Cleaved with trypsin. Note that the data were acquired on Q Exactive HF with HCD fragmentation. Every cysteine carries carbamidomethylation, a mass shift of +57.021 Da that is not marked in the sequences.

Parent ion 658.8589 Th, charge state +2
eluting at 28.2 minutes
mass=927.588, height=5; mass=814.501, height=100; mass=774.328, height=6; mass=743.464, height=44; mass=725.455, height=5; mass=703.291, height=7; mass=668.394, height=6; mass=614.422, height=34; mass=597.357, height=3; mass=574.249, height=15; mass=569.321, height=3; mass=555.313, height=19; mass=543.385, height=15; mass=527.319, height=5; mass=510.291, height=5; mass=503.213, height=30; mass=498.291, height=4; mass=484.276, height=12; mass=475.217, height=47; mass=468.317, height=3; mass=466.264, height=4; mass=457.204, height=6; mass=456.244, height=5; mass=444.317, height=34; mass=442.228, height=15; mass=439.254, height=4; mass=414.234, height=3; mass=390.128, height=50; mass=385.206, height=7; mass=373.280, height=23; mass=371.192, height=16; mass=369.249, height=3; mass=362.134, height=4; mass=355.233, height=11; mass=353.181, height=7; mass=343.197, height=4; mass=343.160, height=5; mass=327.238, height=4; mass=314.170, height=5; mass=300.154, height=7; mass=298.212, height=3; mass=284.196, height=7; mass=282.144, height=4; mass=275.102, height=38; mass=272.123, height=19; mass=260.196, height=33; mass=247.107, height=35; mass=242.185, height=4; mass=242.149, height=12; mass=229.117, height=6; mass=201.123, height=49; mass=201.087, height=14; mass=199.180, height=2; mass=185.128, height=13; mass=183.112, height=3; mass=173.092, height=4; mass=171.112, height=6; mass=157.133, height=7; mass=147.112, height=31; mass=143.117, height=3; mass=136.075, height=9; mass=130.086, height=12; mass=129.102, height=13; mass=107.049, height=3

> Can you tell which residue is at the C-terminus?
That is lysine (K).

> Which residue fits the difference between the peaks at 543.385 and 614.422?
Gap: 71.037 | Match: alanine (A) | Residue mass: 71.037

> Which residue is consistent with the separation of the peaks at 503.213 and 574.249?
Subtraction gives 71.036, which matches the residue mass of alanine (A) (71.037).

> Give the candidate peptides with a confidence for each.
(pyro)-QYDIAEAVALLK (prob. 99%)

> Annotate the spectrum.
y1-H2O at 129.102, y1-NH3 at 130.086, Imm-Y at 136.075, internal-AV-CO at 143.117, y1 at 147.112, internal-IA-CO at 157.133, internal-AV at 171.112, internal-AE-CO at 173.092, internal-IA at 185.128, internal-AE at 201.087, internal-DI-CO at 201.123, internal-DI at 229.117, internal-AVA at 242.149, y2-H2O at 242.185, a2 at 247.107, y2 at 260.196, internal-AEA at 272.123, b2 at 275.102, internal-VAL at 284.196, internal-ALL at 298.212, internal-DIA at 300.154, internal-IAE at 314.170, internal-AVAL at 355.233, a3 at 362.134, internal-AEAV at 371.192, y3 at 373.280, internal-IAEA at 385.206, b3 at 390.128, y4 at 444.317, a4 at 475.217, b4 at 503.213, y5 at 543.385, b5 at 574.249, y6 at 614.422, b6 at 703.291, y7-H2O at 725.455, y7 at 743.464, b7 at 774.328, y8 at 814.501, y9 at 927.588

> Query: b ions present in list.
b2, b3, b4, b5, b6 and b7.

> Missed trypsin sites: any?
No missed sites.

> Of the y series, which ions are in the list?
y1, y2, y3, y4, y5, y6, y7, y8 and y9.